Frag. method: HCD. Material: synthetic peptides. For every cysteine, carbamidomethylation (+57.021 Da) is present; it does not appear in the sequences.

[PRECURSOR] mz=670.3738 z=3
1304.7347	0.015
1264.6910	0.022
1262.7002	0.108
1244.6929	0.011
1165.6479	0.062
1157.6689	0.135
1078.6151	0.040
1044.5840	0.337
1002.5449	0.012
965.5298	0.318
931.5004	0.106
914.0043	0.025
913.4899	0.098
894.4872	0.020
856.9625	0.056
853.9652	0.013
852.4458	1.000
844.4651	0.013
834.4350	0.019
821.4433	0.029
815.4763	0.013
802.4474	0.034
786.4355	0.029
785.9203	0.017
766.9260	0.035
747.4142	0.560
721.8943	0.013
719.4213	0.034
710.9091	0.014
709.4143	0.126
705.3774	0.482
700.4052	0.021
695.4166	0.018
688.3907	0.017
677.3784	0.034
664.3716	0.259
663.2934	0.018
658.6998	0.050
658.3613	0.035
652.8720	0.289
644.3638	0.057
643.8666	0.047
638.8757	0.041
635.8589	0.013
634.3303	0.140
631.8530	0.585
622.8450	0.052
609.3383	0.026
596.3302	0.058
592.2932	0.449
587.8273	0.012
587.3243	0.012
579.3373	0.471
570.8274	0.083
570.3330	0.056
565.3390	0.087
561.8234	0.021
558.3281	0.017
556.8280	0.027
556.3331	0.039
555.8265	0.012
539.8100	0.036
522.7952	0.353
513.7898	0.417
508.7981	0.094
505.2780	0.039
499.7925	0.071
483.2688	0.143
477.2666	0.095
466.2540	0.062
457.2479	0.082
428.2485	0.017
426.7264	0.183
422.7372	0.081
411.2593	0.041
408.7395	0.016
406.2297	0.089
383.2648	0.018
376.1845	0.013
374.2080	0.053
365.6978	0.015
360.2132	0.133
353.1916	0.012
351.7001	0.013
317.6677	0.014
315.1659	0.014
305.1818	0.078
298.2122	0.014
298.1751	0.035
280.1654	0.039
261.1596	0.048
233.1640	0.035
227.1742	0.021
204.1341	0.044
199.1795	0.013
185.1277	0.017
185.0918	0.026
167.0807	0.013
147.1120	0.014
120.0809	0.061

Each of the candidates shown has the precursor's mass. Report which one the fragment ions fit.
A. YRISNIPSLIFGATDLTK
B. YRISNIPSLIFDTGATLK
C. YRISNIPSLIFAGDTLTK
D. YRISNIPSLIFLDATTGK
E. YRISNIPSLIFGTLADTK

D; YRISNIPSLIFLDATTGK.

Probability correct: 0.99
Peak labels:
147.11	y1
204.13	y2
305.18	y3
406.23	y4
477.27	y5
592.29	y6
705.38	y7
353.19	y7²⁺
852.45	y8
426.73	y8²⁺
965.53	y9
483.27	y9²⁺
1078.62	y10
539.81	y10²⁺
1165.65	y11
1262.70	y12
631.85	y12²⁺
688.39	y13²⁺
634.33	b5
317.67	b5²⁺
747.41	b6
374.21	b6²⁺
844.47	b7
422.74	b7²⁺
931.50	b8
466.25	b8²⁺
1044.58	b9
522.80	b9²⁺
1157.67	b10
579.34	b10²⁺
1304.73	b11
652.87	b11²⁺
709.41	b12²⁺
766.93	b13²⁺
802.45	b14²⁺
834.44	y8-H2O
1244.69	y12-H2O
622.85	y12-H2O²⁺
365.70	b6-NH3²⁺
913.49	b8-H2O
457.25	b8-H2O²⁺
513.79	b9-H2O²⁺
570.33	b10-H2O²⁺
570.83	b10-NH3²⁺
643.87	b11-H2O²⁺
644.36	b11-NH3²⁺
700.41	b12-H2O²⁺
894.49	b16-H2O²⁺
719.42	a6
664.37	prec-H2O³⁺
167.08	internal PS-H2O
185.09	internal PS
199.18	internal LI-CO
227.17	internal LI
233.16	internal IF-CO
261.16	internal IF
280.17	internal IPS-H2O
298.18	internal IPS
315.17	internal ISN
376.18	internal FLD
411.26	internal IPSL
428.25	internal ISNI
558.33	internal PSLIF
120.08	immonium F